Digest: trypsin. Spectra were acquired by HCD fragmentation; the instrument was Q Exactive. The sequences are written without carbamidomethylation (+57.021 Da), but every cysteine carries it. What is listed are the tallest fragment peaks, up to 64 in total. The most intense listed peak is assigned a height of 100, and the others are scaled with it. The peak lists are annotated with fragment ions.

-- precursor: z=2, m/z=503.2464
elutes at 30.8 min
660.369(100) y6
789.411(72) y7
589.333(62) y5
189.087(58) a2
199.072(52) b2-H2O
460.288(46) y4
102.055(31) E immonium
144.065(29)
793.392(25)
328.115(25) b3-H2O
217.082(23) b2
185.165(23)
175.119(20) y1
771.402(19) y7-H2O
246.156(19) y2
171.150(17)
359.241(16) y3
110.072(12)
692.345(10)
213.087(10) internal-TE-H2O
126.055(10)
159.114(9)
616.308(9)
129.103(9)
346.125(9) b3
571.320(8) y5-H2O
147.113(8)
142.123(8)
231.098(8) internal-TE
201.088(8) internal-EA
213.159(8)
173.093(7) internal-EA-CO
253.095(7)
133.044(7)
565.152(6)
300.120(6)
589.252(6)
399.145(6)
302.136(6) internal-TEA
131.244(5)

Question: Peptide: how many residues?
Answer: 9 amino acid residues.

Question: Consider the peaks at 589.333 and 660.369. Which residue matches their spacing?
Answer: The difference is 71.036, which corresponds to alanine (A), residue mass 71.037.

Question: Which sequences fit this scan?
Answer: DTEAETIAR (almost certain, 99%)

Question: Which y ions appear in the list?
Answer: y1, y2, y3, y4, y5, y6 and y7.

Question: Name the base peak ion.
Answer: The peak at m/z 660.369 is the ion y6, which here means the last 6 residues (AETIAR), charge 1+.